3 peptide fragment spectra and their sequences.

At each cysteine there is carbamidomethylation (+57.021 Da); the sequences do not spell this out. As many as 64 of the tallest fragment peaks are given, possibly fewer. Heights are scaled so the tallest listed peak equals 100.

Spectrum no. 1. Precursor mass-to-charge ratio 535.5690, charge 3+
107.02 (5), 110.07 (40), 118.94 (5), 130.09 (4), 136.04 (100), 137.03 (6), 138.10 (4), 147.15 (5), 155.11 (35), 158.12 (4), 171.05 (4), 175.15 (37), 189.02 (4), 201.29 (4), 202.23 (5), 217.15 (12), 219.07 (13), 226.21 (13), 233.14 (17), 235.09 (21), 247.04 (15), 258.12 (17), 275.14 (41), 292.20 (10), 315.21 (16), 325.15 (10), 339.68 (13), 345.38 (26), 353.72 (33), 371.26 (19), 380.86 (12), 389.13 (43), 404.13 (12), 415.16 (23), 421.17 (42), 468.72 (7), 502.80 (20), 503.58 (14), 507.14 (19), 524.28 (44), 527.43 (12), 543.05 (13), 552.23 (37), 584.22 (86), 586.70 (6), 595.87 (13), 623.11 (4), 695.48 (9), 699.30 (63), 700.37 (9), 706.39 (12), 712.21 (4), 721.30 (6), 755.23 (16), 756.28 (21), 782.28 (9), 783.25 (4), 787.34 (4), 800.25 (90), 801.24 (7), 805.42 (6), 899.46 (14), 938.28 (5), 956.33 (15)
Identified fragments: 110.07 (imm. H), 136.04 (imm. Y), 158.12 (y1-NH3), 175.15 (y1), 325.15 (b5(2+)), 353.72 (b6(2+)), 404.13 (y3-NH3), 415.16 (b3), 421.17 (y3), 527.43 (y9(2+)), 552.23 (b4), 584.22 (y4), 586.70 (y10-H2O(2+)), 595.87 (y10(2+)), 699.30 (y5), 700.37 (y5 isotope), 706.39 (b6), 721.30 (y12(2+)), 782.28 (y6-H2O), 787.34 (b7-H2O), 800.25 (y6), 801.24 (y6 isotope), 805.42 (b7), 899.46 (y7), 956.33 (y8)
Putative IDs: {"YNHHPGVTDYMDR": "almost certain"}
Monoisotopic mass: 1603.6838 Da
Precursor error: +0.9 ppm
Matched intensity: 56%
Bonds covered: 10 of 12
Order taken from the database: N2-H3, M11-D12

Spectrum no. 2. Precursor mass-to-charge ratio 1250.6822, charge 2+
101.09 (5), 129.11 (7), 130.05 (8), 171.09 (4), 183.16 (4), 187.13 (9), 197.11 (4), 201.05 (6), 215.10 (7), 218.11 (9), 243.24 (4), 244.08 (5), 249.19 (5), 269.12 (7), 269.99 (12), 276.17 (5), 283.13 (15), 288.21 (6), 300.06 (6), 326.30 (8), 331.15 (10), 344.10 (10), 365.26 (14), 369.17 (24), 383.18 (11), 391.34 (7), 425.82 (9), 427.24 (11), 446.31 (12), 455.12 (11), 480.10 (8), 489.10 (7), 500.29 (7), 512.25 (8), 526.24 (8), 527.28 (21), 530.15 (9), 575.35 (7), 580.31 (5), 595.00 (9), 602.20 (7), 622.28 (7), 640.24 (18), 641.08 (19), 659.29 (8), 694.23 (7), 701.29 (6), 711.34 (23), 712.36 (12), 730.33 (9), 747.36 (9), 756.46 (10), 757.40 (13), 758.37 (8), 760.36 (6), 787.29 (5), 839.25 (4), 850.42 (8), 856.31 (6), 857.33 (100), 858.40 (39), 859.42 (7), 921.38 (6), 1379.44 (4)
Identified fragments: 129.11 (y1-H2O), 130.05 (y1-NH3), 187.13 (b2), 201.05 (y2-NH3), 218.11 (y2), 269.12 (b3-NH3), 331.15 (y3), 369.17 (b4-H2O), 446.31 (y4), 500.29 (b5), 575.35 (y5), 730.33 (b7), 760.36 (y7), 857.33 (y8), 858.40 (y8 isotope)
Putative IDs: {"VSVTLETFQDLSLPIPGKEDLAK": "highly likely"}
Monoisotopic mass: 2499.3472 Da
Precursor error: +1.0 ppm
Matched intensity: 38%
Bonds covered: 9 of 22
Order taken from the database: V1-S2, V3-L5, E6-T7, F8-I15, G17-K18, A22-K23

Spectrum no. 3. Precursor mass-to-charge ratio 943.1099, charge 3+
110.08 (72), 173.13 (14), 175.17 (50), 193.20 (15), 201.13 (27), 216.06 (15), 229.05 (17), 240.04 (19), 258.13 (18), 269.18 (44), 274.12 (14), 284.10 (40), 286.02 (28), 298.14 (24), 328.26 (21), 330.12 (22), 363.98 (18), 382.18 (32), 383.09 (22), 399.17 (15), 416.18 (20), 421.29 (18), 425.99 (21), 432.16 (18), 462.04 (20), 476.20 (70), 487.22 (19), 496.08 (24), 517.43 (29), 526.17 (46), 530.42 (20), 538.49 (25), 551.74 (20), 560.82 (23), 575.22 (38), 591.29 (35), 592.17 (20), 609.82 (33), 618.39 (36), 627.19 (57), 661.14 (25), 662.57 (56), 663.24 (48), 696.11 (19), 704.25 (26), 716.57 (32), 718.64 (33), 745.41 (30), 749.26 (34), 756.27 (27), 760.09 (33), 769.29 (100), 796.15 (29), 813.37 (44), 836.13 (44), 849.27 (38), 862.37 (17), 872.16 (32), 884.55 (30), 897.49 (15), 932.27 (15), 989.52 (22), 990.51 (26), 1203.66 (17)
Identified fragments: 110.08 (imm. H), 175.17 (y1), 269.18 (b2), 382.18 (b3), 476.20 (y4), 526.17 (b9(2+)), 591.29 (y5), 627.19 (b11(2+)), 663.24 (b12(2+)), 704.25 (y6), 813.37 (b15(2+)), 849.27 (b16(2+)), 884.55 (b17(2+)), 897.49 (y26(3+)), 932.27 (y8), 989.52 (y9)
Putative IDs: {"HMLTHTDSQSDAETAAAAGEVLDLTSR": "almost certain"}
Monoisotopic mass: 2826.3090 Da
Precursor error: -0.4 ppm
Matched intensity: 34%
Bonds covered: 15 of 26
Order taken from the database: T4-Q9, S10-D11, E13-A15, E20-V21, L24-S26

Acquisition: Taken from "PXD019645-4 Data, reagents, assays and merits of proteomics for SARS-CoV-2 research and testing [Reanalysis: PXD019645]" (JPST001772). The digest was prepared with trypsin. What were the spectra measured on? Orbitrap Fusion Lumos. Low-resolution MS/MS; allow 0.5 m/z on fragment masses.